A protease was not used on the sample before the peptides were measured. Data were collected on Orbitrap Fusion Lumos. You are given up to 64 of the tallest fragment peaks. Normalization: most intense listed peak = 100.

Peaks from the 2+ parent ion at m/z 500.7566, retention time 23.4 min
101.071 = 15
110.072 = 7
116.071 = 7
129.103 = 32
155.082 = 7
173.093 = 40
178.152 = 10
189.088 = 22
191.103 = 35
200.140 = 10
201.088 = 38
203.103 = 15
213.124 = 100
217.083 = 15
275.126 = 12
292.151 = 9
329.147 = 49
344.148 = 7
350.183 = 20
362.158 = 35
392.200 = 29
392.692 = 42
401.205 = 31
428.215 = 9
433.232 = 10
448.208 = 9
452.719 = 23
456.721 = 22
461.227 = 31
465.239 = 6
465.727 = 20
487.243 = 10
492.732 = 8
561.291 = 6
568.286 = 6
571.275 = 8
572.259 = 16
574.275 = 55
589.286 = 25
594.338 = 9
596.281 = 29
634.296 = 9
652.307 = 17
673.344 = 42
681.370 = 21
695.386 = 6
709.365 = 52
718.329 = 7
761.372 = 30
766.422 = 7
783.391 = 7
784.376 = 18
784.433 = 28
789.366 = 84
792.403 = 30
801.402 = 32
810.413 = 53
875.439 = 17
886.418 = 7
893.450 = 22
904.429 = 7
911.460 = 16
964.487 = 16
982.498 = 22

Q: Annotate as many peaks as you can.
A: 191.103 [y2+]; 292.151 [y3+]; 784.433 [y7+]; 217.083 [b2+]; 596.281 [b5+]; 709.365 [b6+]; 810.413 [b7+]; 911.460 [b8+]; 173.093 [y2-H2O+]; 766.422 [y7-H2O+]; 792.403 [b7-H2O+]; 893.450 [b8-H2O+]; 189.088 [a2+]; 568.286 [a5+]; 681.370 [a6+]; 110.072 [imm H]

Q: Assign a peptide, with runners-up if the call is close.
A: SEKNHLTTA (prob. 99%)
Another precursor seems to contribute: AEQVSHHPP (2+, m/z 501.24): 116.071 [y1+]; 201.088 [b2+]; 213.124 [y2+]; 329.147 [b3+]; 350.183 [y3+]; 428.215 [b4+]; 487.243 [y4+]; 574.275 [y5+]; 652.307 [b6+]; 673.344 [y6+]; 789.366 [b7+]; 801.402 [y7+]; 886.418 [b8+]